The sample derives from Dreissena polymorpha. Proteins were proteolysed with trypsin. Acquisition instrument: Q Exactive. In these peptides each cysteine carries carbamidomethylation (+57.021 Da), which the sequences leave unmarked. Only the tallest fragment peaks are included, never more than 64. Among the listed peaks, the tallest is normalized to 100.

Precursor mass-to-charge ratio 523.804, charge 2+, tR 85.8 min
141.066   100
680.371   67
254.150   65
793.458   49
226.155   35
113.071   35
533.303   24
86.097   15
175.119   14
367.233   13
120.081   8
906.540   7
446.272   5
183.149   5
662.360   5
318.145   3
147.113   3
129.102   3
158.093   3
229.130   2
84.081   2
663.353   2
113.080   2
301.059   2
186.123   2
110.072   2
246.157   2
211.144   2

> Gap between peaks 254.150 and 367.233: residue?
The observed gap, 113.083, agrees with the residue mass of leucine or isoleucine (L/I), 113.084.

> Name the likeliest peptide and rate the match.
[Carbamyl]-PILFSTVAR - highly likely

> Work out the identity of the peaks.
86.097 imm L/I; 113.071 a1; 120.081 imm F; 141.066 b1; 158.093 y1-NH3; 175.119 y1; 226.155 a2; 229.130 y2-NH3; 246.157 y2; 254.150 b2; 367.233 b3; 446.272 y4; 533.303 y5; 662.360 y6-H2O; 680.371 y6; 793.458 y7; 906.540 y8

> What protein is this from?
Vesicle-associated membrane protein 7 (DPMN_108454, A0A9D4QL02), residues 2 to 10.

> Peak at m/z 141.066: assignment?
The peak at m/z 141.066 belongs to b1, i.e. the first residue (P), charge 1+.

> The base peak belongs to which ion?
The signal at m/z 141.066 corresponds to b1, namely the first residue (P), charge 1+.